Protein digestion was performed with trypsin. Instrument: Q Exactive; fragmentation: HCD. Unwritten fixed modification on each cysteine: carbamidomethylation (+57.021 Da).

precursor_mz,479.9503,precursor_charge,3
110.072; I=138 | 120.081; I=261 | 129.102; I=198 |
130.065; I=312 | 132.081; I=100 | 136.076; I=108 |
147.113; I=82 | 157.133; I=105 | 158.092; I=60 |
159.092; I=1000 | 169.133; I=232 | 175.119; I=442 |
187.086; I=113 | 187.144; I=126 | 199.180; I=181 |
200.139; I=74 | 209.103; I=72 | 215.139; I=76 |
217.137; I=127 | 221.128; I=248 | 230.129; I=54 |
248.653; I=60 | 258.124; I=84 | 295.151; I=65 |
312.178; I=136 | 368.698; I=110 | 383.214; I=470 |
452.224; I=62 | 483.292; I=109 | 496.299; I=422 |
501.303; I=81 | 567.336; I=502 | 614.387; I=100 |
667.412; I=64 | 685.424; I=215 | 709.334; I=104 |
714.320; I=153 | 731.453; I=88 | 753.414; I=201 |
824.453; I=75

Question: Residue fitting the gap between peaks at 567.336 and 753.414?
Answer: The match is tryptophan (W): gap 186.078, residue mass 186.079.

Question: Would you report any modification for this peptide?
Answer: Negative.

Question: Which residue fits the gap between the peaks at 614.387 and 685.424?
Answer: Peak-to-peak difference 71.037; matches alanine (A), residue mass 71.037.

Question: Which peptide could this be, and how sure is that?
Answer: KGTLTLAWAIAHR
Match confidence: 0.99

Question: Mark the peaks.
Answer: imm(W) 159.09, y5 567.34, y3 383.21, y1 175.12, y4 496.30, b7 685.42, y6 753.41, imm(H) 110.07, y2 312.18, int TL-28 187.14, y6-17(2+) 368.70, b5-18 483.29, b6 614.39, int AW 258.12, b5 501.30, int TL 215.14, y7 824.45, int AH 209.10, y2-17 295.15, b7-18 667.41, y4(2+) 248.65, y1-17 158.09, int AW-28 230.13